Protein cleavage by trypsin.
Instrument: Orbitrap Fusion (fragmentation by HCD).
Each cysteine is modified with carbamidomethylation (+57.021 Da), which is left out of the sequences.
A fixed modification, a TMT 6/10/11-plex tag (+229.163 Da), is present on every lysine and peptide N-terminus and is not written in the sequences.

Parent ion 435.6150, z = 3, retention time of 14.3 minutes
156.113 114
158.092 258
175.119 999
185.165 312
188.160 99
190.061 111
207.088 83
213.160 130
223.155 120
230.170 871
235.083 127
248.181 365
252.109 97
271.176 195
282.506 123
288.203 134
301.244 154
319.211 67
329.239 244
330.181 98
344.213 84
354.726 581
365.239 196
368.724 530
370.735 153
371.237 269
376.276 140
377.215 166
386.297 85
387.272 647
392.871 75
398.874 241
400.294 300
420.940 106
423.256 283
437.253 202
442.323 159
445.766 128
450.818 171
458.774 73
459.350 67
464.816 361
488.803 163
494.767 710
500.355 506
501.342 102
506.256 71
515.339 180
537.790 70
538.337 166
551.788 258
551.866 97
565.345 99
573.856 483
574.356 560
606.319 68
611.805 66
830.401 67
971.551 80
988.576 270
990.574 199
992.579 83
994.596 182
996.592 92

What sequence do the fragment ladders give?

The precursor has m/z 435.6150 and charge 3+, which gives a neutral mass of 1303.823 Da.

y ions, from the C-terminus, starting at water plus a proton (19.018):
y1 175.119: +156.101 = R
y3 377.215: +202.096 = maybe A + M, or T + T; order not shown
y4 506.256: +129.041 = E
How far from the last y ion to MH+? 798.57 = an unread stretch

b ions, from the N-terminus, starting at a proton (1.007):
b1 329.239: +328.232 = V with the terminal +229.16
b2 442.323: +113.084 = L/I

b 442.323 plus y 506.256 differs from the neutral mass plus two protons by 357.26 = K(+229.16)

Partial sequence: VLKE<202.096>R. I and L are not distinguished.

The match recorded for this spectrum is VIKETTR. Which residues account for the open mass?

202.096 Da is TT, whose residues add up to 202.095.
Its calculated mass is 1303.823 Da, and the precursor gives 1303.823.

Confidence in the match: secure
Fragment annotation: {"158.092": "y(1)-NH3", "175.119": "y(1)", "230.170": "cleaved tag", "301.244": "a(1)", "329.239": "b(1)", "377.215": "y(3)", "400.294": "b(3)^2+", "423.256": "y(5)-H2O^2+", "442.323": "b(2)", "464.816": "b(4)^2+", "488.803": "y(6)^2+", "506.256": "y(4)", "515.339": "b(5)^2+"}